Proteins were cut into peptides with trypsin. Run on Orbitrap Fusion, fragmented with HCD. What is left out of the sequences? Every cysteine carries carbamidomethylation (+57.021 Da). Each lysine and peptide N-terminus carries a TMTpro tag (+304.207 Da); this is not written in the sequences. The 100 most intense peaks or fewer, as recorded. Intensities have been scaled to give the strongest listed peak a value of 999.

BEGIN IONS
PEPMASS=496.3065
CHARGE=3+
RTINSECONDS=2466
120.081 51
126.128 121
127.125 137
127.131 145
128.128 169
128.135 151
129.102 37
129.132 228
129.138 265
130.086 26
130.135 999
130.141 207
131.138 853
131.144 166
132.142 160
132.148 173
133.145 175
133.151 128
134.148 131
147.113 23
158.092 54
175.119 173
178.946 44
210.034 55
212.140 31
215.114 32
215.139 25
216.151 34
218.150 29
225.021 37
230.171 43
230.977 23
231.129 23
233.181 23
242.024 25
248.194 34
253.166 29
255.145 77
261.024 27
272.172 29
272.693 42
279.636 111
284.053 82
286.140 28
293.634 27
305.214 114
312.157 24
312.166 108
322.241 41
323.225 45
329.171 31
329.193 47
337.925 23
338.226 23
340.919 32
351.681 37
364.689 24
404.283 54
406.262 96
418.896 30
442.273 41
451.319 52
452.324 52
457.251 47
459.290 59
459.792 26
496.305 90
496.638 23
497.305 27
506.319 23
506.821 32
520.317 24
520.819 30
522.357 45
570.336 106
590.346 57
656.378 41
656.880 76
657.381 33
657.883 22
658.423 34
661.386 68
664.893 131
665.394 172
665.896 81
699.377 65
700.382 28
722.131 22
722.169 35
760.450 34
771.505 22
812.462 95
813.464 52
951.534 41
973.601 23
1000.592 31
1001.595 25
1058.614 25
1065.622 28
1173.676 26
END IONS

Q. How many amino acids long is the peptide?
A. It has 10 residues.

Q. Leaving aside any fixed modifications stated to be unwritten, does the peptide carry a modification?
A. None to report.

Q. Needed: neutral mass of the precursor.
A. Result 1485.898 Da; calc: (m/z − 1.00728) × 3.

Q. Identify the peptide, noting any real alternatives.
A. TIRLELQGPR, confident

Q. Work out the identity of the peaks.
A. reporter ion at 126.128, reporter ion at 127.125, reporter ion at 127.131, reporter ion at 128.128, reporter ion at 128.135, reporter ion at 129.132, reporter ion at 129.138, reporter ion at 130.135, reporter ion at 130.141, reporter ion at 131.138, reporter ion at 131.144, reporter ion at 132.142, reporter ion at 132.148, reporter ion at 133.145, reporter ion at 133.151, reporter ion at 134.148, y1-NH3 at 158.092, y1 at 175.119, y2-NH3 at 255.145, y2 at 272.172, tag ion at 305.214, y3-NH3 at 312.166, y3 at 329.193, b3²⁺ at 338.226, b1 at 406.262, y4 at 457.251, b5²⁺ at 459.290, b5²⁺ iso1 at 459.792, parent³⁺ at 496.305, parent³⁺ iso1 at 496.638, y5 at 570.336, b3-NH3 at 658.423, y6 at 699.377, y6 iso1 at 700.382, b4-NH3 at 771.505, y7 at 812.462, y7 iso1 at 813.464, y8-NH3 at 951.534

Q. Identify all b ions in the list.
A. b1, b3 and b5.

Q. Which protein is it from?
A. Nucleolin (Ncl, P13383), residues 555 to 564; it is shared, with other genes numbering 1.

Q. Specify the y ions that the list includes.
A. y1, y2, y3, y4, y5, y6 and y7.

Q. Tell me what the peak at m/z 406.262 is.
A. The annotation at m/z 406.262 is b1, which stands for the first residue (T), charge 1+.